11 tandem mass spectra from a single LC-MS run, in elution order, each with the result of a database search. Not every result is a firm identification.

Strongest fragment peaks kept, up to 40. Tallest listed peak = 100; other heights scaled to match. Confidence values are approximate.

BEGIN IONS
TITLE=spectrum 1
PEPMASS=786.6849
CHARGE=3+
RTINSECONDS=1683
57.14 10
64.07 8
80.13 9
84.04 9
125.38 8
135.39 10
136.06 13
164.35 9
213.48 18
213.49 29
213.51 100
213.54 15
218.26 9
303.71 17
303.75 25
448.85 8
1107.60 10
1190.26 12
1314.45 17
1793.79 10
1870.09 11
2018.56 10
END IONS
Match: no reliable match
Measured neutral mass: 2357.033 Da

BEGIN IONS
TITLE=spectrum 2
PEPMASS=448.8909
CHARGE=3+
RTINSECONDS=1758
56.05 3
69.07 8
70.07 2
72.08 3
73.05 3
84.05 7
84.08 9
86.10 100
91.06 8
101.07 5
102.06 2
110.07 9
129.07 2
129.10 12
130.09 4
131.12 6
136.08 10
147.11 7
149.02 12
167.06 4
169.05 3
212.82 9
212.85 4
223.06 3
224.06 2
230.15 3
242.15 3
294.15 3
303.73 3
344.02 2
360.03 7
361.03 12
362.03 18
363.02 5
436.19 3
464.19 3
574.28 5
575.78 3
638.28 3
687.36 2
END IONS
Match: IQNTHLSEQM(ox)K, 0.55 / another sequence or form, 0.45
Measured neutral mass: 1343.651 Da
Ions assigned:
86.10 imm(L/I)
129.10 y1-H2O
84.08 imm(K-NH3)
110.07 imm(H)
147.11 y1
84.05 imm(E-H2O)
574.28 y5-CH4SO
101.07 imm(Q)
130.09 y1-NH3
242.15 b2
294.15 y2
638.28 y5
230.15 y2-CH4SO
102.06 imm(E)
687.36 y6-CH4SO

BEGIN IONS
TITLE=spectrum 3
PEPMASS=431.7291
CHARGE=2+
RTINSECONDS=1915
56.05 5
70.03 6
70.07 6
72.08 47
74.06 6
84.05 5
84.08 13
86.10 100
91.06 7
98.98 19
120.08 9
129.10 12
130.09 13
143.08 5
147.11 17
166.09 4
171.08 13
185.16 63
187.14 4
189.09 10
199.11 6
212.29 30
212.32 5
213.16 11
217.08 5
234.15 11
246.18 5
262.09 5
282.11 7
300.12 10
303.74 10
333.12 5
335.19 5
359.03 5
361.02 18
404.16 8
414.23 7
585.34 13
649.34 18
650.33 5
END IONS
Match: ESGITEVK, 0.45 / another sequence or form, 0.55
Measured neutral mass: 861.444 Da
Ions assigned:
86.10 imm(L/I)
72.08 imm(V)
147.11 y1
84.08 imm(K-NH3)
130.09 y1-NH3
129.10 y1-H2O
189.09 a2
74.06 imm(T)
246.18 y2
217.08 b2
84.05 imm(E-H2O)

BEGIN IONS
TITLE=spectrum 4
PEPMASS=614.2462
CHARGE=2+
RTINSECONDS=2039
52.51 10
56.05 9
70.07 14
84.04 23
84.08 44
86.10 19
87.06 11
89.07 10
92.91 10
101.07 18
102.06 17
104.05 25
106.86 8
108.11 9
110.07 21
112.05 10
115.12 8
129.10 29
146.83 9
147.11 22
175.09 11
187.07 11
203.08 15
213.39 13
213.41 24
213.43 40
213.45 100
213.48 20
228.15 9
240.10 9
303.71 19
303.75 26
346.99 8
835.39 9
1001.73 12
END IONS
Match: unknown
Measured neutral mass: 1226.478 Da

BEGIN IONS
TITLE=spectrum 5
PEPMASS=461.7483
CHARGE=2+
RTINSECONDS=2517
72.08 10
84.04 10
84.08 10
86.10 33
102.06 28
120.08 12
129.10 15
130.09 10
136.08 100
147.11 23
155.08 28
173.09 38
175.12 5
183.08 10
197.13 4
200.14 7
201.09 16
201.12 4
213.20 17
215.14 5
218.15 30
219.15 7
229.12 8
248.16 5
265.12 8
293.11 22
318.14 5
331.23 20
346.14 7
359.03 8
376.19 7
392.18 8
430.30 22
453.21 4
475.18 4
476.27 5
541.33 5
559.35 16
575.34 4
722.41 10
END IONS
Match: EAYEVLAK, 0.98
Molecular formula: C42H67N9O14 | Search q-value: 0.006 | Protein match: Bifunctional purine biosynthesis protein PurH (purH, A0A3F3H2U7) | Protein positions: 331-338 | Measured neutral mass: 921.482 Da | Residues whose order the peaks leave open: E1-A2
Ions assigned:
136.08 imm(Y)
173.09 a2
86.10 imm(L/I)
218.15 y2
102.06 a1
147.11 y1
430.30 y4
293.11 YE internal
331.23 y3
201.09 b2
559.35 y5
129.10 y1-H2O
84.04 imm(E-H2O)
183.08 b2-H2O
722.41 y6
72.08 imm(V)
130.09 y1-NH3
84.08 imm(K-NH3)
392.18 YEV internal
265.12 YE-CO internal
229.12 EV internal
200.14 y2-H2O
346.14 b3-H2O
219.15 y2 M+1
541.33 y5-H2O
201.12 y2-NH3
475.18 b4-H2O

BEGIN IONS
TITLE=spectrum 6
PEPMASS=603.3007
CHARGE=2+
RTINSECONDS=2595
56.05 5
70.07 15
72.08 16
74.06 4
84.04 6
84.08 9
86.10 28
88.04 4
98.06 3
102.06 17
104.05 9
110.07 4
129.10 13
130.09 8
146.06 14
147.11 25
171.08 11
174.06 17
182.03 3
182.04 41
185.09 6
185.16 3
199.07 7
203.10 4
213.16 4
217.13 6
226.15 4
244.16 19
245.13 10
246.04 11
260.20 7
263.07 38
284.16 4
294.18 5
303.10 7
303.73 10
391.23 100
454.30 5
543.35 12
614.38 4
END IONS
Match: (ac)-METPNHPLPK, 0.50 / DM(ox)VDNAPSVIK at M+1, 0.30 / another sequence or form, 0.20
More than one sequence is compatible with the scan.
Measured neutral mass: 1204.587 Da
Ions assigned under the best match:
86.10 imm(L/I)
147.11 y1
244.16 y2
102.06 imm(E)
174.06 b1
70.07 imm(P)
146.06 a1
129.10 y1-H2O
84.08 imm(K-NH3)
104.05 imm(M)
130.09 y1-NH3
303.10 b2
84.04 imm(E-H2O)
454.30 y4
74.06 imm(T)
110.07 imm(H)
226.15 y2-H2O

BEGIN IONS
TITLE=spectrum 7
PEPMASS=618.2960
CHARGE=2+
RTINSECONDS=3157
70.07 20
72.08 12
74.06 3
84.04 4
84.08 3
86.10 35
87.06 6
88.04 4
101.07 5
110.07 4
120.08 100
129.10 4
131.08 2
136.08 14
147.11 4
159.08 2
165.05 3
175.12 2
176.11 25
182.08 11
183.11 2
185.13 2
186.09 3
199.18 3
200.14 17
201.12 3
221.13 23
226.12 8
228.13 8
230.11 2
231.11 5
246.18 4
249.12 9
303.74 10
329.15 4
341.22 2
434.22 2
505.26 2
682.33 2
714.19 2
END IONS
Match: unknown
Measured neutral mass: 1234.577 Da

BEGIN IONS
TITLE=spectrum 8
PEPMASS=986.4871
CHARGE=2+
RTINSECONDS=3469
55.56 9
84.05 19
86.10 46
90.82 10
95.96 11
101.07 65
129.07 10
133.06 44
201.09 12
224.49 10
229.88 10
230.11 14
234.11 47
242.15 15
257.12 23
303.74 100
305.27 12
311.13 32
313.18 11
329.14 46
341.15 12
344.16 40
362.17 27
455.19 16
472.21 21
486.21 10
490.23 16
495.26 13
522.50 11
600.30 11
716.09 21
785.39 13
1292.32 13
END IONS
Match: no confident match
Measured neutral mass: 1970.960 Da

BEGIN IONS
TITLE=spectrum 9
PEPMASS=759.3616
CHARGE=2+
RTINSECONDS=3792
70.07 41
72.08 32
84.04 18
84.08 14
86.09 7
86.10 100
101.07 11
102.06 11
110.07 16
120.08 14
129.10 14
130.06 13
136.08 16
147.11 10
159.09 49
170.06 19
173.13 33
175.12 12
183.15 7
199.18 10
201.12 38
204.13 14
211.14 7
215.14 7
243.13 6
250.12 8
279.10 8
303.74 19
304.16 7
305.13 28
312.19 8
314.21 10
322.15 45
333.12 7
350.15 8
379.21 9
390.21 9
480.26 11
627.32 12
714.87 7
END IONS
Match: unknown
Measured neutral mass: 1516.709 Da

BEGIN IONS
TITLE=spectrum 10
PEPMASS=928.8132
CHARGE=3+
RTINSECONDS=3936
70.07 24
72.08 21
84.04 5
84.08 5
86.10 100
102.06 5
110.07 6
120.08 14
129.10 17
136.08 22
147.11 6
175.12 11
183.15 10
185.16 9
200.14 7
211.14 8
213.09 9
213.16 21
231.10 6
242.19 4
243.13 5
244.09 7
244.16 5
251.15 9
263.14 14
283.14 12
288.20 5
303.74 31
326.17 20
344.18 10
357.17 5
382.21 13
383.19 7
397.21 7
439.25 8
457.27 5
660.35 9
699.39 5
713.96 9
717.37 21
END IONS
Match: none found
Measured neutral mass: 2783.418 Da

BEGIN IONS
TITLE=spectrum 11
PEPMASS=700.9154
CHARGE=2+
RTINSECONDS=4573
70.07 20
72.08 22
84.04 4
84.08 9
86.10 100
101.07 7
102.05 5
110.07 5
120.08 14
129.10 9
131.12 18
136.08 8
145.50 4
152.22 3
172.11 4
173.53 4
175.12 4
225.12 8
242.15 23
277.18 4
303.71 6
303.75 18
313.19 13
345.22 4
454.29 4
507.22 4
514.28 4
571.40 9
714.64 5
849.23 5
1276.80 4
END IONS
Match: IQAFAIADLIGLR, 0.50 / another sequence or form, 0.50
Measured neutral mass: 1399.816 Da
Ions assigned:
86.10 imm(L/I)
242.15 b2
120.08 imm(F)
313.19 b3
571.40 y5
225.12 b2-NH3
101.07 imm(Q)
84.04 imm(Q-NH3)
175.12 y1

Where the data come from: Source species: Fructobacillus tropaeoli. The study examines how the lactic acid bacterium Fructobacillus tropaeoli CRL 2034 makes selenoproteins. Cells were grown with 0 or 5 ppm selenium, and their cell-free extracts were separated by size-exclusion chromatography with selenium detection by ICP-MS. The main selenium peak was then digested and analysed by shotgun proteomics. Sample details: strain: CRL 2034; material: cell-free extract; medium: MRSf; time: 24 h growth; extract: size-exclusion chromatography selenium peak fraction, trypsin digest. The digest was prepared with trypsin. The spectra come from Q Exactive HF, and fragmentation was by HCD.